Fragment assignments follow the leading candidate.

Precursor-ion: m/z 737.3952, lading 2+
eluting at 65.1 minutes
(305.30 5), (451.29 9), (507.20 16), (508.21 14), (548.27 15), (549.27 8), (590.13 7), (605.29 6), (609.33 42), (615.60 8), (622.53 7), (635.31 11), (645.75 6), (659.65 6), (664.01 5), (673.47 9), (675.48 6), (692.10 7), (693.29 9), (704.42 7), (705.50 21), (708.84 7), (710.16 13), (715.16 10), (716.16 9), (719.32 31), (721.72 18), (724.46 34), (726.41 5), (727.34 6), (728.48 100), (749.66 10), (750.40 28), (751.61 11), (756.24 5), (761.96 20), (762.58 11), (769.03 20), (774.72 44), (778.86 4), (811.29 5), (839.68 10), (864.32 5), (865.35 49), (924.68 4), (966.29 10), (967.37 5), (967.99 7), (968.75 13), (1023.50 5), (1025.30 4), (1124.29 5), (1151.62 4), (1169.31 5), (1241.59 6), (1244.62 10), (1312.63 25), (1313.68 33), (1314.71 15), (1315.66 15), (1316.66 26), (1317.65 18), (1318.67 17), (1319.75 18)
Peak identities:
y1: 451.29
b1: 507.20
y3: 609.33
b2: 635.31
y4: 724.46
prec-H2O++: 728.48
b3: 750.40
b4: 865.35
b5: 966.29
b6: 1023.50
Hits: {"[TMTpro]-W[Oxidation]QDDTGK[TMTpro]": 0.90}
Calculated monoisotopic mass: 1472.7757 Da; Cleavages seen: 6 of 6; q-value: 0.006; Taxon: Mus musculus

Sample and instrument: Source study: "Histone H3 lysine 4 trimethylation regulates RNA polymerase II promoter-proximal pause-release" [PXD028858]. Sample organism: Mus musculus. Conditions of this sample: strain: E14 embryonic stem cells, DPY30-mAID; material: cells; extract: immunoprecipitate; mixed conditions: vehicle (DMSO) 0 h and auxin 8 h; anti-RNA polymerase II and IgG control pull-downs. The protein sample was treated with trypsin for digestion. Instrument = Orbitrap Fusion Lumos; fragmentation = CID. Fragment m/z values are accurate only to about 0.5.